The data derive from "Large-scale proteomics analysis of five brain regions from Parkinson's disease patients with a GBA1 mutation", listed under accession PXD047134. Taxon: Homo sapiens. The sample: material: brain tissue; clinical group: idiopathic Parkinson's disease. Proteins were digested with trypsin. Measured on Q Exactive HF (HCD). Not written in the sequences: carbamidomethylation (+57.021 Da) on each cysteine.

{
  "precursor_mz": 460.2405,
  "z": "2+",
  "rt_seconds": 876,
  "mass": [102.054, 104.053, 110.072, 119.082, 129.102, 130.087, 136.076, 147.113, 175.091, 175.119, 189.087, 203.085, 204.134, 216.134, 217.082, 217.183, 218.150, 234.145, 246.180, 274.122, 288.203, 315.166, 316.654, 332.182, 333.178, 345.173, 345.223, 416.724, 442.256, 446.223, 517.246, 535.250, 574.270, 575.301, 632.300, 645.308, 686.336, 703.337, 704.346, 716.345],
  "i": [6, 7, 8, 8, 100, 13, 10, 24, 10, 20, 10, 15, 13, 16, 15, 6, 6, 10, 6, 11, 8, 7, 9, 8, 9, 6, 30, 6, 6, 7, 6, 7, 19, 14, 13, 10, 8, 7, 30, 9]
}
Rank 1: SKELEEGK (confidence 99%)
Chemical formula: C38H66N10O16 | Error: +0.7 ppm | Explained intensity: 49% | From protein: Neural cell adhesion molecule 2 (NCAM2, O15394) | Precursor neutral mass: 918.466 Da | Order not shown by the fragments: L4-E5
Assigned peaks: 147.113 -> y1; 204.134 -> y2; 333.178 -> y3; 575.301 -> y5; 704.346 -> y6; 416.724 -> y7++; 216.134 -> b2; 345.173 -> b3; 716.345 -> b6; 129.102 -> y1-H2O; 130.087 -> y1-NH3; 315.166 -> y3-H2O; 686.336 -> y6-H2O; 102.054 -> E immonium